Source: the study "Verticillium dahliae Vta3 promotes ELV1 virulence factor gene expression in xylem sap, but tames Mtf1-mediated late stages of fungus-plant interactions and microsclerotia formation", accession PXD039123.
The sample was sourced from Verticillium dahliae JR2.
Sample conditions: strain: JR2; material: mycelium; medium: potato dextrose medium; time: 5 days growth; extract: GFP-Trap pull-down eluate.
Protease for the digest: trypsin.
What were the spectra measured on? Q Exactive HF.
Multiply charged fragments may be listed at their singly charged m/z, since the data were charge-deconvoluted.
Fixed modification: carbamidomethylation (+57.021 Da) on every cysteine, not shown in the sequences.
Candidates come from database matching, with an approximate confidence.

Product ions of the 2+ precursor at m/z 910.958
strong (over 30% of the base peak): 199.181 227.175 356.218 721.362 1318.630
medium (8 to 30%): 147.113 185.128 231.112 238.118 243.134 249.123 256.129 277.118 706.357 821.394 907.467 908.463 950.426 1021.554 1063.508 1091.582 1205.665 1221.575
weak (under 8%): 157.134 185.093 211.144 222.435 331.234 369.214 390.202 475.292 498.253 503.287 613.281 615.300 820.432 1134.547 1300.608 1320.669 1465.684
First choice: LLEFPSALEDCNTAIK
Match probability: 0.99
Lower-ranked matches: none
Modifications: only the fixed ones
Chemical formula: C80H129N19O27S
Bonds covered: 10 of 15
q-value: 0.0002
Taxon: Verticillium dahliae
Observed mass: 1819.901 Da
Explained peaks: y1 147.113; int. AL-CO 157.134; int. PS 185.093; int. AL 185.128; a2 199.181; b2 227.175; int. PSA-H2O 238.118; int. LE 243.134; int. EF-CO 249.123; int. PSA 256.129; int. EF 277.118; y3 331.234; b3 356.218; int. PSAL 369.214; int. LEF 390.202; a4 475.292; int. PSALE 498.253; b4 503.287; int. PSALED 613.281; y6 706.357; y8 950.426; y9 1063.508; y10 1134.547; y11 1221.575; y12 1318.630